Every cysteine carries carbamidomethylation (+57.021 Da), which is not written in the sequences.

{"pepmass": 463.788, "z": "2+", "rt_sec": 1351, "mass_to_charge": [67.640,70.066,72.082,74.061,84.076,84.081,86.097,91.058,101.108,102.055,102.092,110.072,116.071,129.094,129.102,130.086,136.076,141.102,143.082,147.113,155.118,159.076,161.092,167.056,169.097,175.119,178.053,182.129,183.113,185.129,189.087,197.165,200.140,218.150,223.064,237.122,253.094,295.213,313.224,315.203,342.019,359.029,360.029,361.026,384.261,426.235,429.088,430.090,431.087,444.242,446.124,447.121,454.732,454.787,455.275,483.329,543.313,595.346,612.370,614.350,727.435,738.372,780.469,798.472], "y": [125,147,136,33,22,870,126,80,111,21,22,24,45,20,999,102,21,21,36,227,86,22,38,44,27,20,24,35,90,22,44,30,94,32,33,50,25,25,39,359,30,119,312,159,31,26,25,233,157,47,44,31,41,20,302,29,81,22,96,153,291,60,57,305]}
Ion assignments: y(1)-18 = 129.102, immonium K-17 = 84.081, y(3) = 315.203, y(8) = 798.472, parent-17^2 = 455.275, y(7) = 727.435, y(1) = 147.113, y(6) = 614.350, immonium P = 70.066, immonium V = 72.082, immonium L/I = 86.097, a(1) = 101.108, y(1)-17 = 130.086, b(6) = 612.370, b(2) = 200.140, b(2)-17 = 183.113, y(5) = 543.313, b(8) = 780.469, y(4) = 444.242, b(3) = 313.224, b(2)-18 = 182.129, y(2) = 218.150, b(4) = 384.261, b(5) = 483.329, PA internal = 169.097, y(4)-18 = 426.235, b(3)-18 = 295.213, AL internal = 185.129, b(6)-17 = 595.346, PA-28 internal = 141.102, immonium E = 102.055
Candidate: KALAVEPAK (prob. 99%)
Molecular formula: C42H75N11O12
Calculated monoisotopic mass: 925.5597 Da
Share of listed intensity explained: 70%
Source protein: Tetratricopeptide repeat-containing protein (WBGene00118401, A0A2A6CA70)
Location: 245-253
Organism: Pristionchus pacificus
Precursor neutral mass: 925.561 Da

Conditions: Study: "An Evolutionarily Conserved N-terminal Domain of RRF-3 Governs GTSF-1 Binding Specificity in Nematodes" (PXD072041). Organisms in this study: Caenorhabditis briggsae and Pristionchus pacificus. Gravid adult lysate immunoprecipitation; short SDS-PAGE run, in-gel trypsin digestion, StageTip desalting; nano-LC C18 94 min gradient on Q Exactive Plus, top 10 data-dependent acquisition, label-free quantification with MaxQuant. Sample conditions: material: whole animals (gravid adults); genotype: wild type; treatment: IgG control (rabbit IgG); time: adult; extract: immunoprecipitation. The peptides come from proteins digested with trypsin. Instrument: Q Exactive Plus, HCD.